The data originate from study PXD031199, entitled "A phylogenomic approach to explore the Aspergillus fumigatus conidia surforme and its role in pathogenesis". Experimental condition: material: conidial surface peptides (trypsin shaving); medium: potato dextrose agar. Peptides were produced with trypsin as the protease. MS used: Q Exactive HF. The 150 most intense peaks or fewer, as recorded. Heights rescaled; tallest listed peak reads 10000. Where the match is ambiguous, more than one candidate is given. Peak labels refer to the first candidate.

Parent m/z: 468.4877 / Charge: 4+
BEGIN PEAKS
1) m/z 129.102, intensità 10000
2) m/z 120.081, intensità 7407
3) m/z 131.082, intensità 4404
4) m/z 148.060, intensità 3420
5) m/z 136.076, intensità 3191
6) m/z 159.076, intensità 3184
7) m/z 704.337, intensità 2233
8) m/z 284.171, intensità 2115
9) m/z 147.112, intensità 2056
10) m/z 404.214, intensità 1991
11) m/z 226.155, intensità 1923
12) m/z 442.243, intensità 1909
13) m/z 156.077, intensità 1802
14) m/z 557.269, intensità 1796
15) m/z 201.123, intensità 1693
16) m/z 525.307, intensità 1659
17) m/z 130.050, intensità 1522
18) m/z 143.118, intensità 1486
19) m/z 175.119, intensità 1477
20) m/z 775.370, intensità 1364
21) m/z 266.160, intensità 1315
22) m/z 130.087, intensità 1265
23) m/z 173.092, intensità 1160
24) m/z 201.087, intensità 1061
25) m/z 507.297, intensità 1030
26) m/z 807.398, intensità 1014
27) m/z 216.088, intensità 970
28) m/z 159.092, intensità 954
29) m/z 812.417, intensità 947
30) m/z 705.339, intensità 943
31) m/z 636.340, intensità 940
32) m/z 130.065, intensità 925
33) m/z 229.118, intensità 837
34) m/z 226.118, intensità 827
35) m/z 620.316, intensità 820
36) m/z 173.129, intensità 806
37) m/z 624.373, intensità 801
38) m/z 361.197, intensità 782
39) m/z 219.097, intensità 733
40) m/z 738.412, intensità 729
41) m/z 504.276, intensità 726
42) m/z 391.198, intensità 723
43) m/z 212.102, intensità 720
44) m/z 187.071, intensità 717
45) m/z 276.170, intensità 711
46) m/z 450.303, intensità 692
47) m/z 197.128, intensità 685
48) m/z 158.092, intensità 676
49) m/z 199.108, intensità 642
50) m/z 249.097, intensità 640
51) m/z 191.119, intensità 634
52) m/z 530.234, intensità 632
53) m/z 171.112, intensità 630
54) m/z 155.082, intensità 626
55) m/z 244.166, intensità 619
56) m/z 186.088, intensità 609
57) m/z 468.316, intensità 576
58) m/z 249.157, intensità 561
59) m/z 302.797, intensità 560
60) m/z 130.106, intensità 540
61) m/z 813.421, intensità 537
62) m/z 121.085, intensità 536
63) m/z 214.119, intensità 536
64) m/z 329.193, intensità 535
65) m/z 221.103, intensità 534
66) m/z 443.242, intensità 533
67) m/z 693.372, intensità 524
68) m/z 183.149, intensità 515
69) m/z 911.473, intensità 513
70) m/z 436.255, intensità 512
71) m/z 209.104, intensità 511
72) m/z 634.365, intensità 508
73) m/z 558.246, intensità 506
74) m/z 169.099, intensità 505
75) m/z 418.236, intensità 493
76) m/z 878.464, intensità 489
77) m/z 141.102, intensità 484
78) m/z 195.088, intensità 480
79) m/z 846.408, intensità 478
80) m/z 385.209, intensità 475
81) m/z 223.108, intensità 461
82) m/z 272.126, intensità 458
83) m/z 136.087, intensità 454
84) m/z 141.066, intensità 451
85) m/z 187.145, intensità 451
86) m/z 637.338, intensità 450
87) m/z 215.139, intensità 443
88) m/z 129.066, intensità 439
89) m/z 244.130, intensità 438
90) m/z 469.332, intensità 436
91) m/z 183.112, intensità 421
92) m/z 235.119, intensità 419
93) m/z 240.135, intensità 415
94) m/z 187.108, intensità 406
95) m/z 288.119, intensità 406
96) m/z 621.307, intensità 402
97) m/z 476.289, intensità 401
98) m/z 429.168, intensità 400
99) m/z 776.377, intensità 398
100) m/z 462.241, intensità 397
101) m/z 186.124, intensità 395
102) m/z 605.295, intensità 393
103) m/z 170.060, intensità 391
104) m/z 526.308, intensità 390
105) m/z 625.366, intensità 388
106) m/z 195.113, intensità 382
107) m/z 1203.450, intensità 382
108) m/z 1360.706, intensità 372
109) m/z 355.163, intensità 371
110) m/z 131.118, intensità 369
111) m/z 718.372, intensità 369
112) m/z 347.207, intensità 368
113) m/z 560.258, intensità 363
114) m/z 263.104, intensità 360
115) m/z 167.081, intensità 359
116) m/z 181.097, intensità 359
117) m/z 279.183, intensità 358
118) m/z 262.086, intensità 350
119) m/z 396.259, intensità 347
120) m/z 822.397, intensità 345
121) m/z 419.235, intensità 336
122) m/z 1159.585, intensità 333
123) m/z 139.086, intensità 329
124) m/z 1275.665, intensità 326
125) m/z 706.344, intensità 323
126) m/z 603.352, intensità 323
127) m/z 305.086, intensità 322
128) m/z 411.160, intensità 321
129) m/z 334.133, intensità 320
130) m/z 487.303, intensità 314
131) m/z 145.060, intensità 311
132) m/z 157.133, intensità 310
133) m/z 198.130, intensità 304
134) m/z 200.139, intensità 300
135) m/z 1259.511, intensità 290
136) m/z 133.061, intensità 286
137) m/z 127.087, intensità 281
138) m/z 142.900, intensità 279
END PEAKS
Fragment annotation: [(120.081, "F immonium"), (121.085, "F immonium isotope"), (129.102, "y1-H2O"), (130.087, "y1-NH3"), (131.082, "a2"), (141.066, "b2-H2O"), (147.112, "y1"), (159.076, "b2"), (266.160, "y2-H2O"), (284.171, "y2"), (288.119, "b3"), (396.259, "int. PKVA"), (411.160, "int. DSAH"), (442.243, "y4"), (557.269, "y5"), (621.307, "y12-H2O++"), (624.373, "int. PKVAEV"), (704.337, "y6"), (705.339, "y6 isotope"), (706.344, "y6 2nd isotope"), (775.370, "y7"), (776.377, "y7 isotope"), (812.417, "b8"), (813.421, "b8 isotope"), (846.408, "y8"), (911.473, "b9")]
Best match: SAEPKVAEVNAAFDSAHK
ID confidence: 99%
Calculated mass: 1869.9221 Da | Backbone bonds with an ion: 11 of 17 | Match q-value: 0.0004 | Order taken from the database: S1-A2, P4-E8, S15-A16